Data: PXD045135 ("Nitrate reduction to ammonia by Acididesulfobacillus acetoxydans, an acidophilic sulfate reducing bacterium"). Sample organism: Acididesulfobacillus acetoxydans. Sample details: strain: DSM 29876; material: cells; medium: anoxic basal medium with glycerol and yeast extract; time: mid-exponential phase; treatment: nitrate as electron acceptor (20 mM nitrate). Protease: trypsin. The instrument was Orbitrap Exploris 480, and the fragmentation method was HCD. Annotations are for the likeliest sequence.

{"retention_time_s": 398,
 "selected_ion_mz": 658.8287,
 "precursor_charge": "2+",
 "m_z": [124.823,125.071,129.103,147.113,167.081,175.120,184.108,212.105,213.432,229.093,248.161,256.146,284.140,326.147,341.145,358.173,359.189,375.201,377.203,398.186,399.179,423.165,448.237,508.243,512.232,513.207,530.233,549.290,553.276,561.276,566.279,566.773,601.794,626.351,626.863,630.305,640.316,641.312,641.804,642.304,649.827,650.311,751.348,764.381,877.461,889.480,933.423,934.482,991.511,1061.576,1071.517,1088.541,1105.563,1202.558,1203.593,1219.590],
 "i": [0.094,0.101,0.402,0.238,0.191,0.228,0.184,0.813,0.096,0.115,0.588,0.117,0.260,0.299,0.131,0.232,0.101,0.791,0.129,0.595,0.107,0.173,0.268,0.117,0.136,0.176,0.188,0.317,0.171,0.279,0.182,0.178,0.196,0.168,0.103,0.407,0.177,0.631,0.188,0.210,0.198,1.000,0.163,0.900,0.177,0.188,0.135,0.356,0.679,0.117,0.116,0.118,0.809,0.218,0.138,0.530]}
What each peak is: y1 (147.113) | y2 (248.161) | y3 (377.203) | y4 (448.237) | y5 (549.290) | y7 (764.381) | y8 (877.461) | y9 (934.482) | y10 (991.511) | y11 (1105.563) | y12 (1219.590) | b2 (212.105) | b3 (326.147) | b6 (553.276) | b7 (640.316) | y1-H2O (129.103) | y3-H2O (359.189) | y11-NH3 (1088.541) | y12-NH3 (1202.558) | y12-NH3^2+ (601.794) | b5-NH3 (423.165) | b8-NH3 (751.348) | a2 (184.108) | parent-H2O^2+ (649.827) | parent-NH3^2+ (650.311) | internal NN (229.093)
Putative IDs:
- PNNGGLSQTAETK - near certain
Modifications: none
Calculated monoisotopic mass: 1315.6368 Da
Share of listed intensity explained: 59%
Source protein: Uncharacterized protein (DEACI_0266, A0A8S0X2Z7)
Position in protein: 139-151
Order not shown by the fragments: none